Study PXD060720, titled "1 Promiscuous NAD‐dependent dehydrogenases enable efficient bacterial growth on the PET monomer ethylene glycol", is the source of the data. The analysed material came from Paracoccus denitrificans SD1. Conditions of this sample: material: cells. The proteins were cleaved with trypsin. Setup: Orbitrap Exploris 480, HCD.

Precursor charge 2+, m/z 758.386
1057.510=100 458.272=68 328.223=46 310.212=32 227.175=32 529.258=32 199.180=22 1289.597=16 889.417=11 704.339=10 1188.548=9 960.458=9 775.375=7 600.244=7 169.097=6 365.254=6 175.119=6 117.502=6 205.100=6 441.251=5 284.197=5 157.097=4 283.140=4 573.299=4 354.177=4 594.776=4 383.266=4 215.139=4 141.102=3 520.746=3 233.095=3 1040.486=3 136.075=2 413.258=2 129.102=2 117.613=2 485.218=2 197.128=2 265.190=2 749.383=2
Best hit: ILTMPANAMDPSVR (high, 99%)
PTMs: none
Molecular formula: C64H110N18O20S2
Protein match: Periplasmic binding protein (Pden_1362, A1B1R9)
Organism: Paracoccus denitrificans
Stretches of unproven order: P11-V13
Labelled peaks:
1057.510 → y10
458.272 → y4
328.223 → b3
310.212 → b3-H2O
227.175 → b2
529.258 → y10²⁺
199.180 → a2
1289.597 → y12
889.417 → y8
704.339 → y6
1188.548 → y11
960.458 → y9
775.375 → y7
600.244 → internal PANAMD
169.097 → internal PA
175.119 → y1
205.100 → internal TM-CO
441.251 → b4-H2O
283.140 → internal PAN
573.299 → y5
354.177 → internal PANA
594.776 → y11²⁺
215.139 → internal LT
141.102 → internal PA-CO
520.746 → y10-NH3²⁺
233.095 → internal TM
1040.486 → b10-H2O
485.218 → internal PANAM
197.128 → internal LT-H2O
749.383 → precursor-H2O²⁺